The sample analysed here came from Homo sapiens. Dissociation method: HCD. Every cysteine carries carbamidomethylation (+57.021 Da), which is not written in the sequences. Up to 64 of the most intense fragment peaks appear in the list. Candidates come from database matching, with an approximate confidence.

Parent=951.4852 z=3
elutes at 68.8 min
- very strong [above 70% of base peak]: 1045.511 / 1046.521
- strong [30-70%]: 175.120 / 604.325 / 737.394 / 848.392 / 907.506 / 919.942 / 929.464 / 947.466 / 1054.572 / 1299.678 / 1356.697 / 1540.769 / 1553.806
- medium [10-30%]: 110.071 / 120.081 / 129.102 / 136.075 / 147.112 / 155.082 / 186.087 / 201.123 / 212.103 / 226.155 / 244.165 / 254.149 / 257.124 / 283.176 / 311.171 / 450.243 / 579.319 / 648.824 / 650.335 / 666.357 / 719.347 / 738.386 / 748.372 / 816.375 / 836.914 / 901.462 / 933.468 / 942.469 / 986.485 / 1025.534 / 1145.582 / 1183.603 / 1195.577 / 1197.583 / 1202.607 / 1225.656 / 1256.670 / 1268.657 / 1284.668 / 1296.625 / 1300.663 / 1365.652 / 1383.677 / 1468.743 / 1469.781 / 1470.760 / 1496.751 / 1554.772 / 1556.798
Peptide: RIGQNCSIGPNVSLGPGVVVEDGVCIR [0.99]
Formula: C119H202N38O39S2 | Matched intensity: 52% | Bond coverage: 16 of 26 | Source protein: Mannose-1-phosphate guanylyltransferase catalytic subunit beta (GMPPB, Q9Y5P6) | Species: Homo sapiens | Measured neutral mass: 2851.434 Da | Stretches of unproven order: R1-S7, P10-N11, G23-I26
Ion assignments: y9 = 1046.521 | y13 = 1356.697 | b8 = 929.464 | y12 = 1299.678 | y8 = 947.466 | y7 = 848.392 | y1 = 175.120 | y5 = 604.325 | b15 = 1553.806 | b9 = 986.485 | int(GQ) = 186.087 | int(GP) = 155.082 | y14 = 1469.781 | int(PN) = 212.103 | b14 = 1496.751 | y12++ = 650.335 | b12++ = 648.824 | y6 = 719.347 | a8 = 901.462 | y15 = 1556.798 | b13 = 1383.677 | b7 = 816.375 | int(PGV) = 254.149 | y10 = 1145.582 | b11 = 1197.583 | b12 = 1296.625 | y11 = 1202.607 | int(SI) = 201.123 | int(PNV) = 311.171 | b13-H2O = 1365.652 | a12 = 1268.657